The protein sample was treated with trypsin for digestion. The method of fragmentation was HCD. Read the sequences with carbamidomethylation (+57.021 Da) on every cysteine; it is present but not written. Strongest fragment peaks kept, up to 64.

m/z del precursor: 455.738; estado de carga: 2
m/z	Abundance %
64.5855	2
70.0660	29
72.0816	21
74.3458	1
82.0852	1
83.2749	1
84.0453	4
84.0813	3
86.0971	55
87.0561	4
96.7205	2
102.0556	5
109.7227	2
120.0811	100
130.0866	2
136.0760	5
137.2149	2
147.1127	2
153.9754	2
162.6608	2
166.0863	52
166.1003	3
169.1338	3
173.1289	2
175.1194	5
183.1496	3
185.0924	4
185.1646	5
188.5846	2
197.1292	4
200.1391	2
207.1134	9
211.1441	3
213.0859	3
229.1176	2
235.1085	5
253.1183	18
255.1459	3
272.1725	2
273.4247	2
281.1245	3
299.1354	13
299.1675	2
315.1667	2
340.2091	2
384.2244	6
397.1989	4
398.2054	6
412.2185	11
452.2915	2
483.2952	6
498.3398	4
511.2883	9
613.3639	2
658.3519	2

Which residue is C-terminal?
That is phenylalanine (F).

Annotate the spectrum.
y1 +F 166.0863 | y2 +S 253.1183 | b2 +VP 197.1292 | b4 +SN 398.2054 | b5 +L 511.2883 | b6 +F 658.3519 | y2-H2O 235.1085 | a2 169.1338 | a5 483.2952 | int(PS) 185.0924 | int(PSN-H2O) 281.1245 | int(PSN) 299.1354 | int(SNL) 315.1667 | int(PSNL) 412.2185 | P immonium 70.0660 | V immonium 72.0816 | L/I immonium 86.0971 | N immonium 87.0561 | F immonium 120.0811

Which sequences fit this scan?
VPSNLFSF (strong)

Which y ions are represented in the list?
y1 and y2.

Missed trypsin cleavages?
No.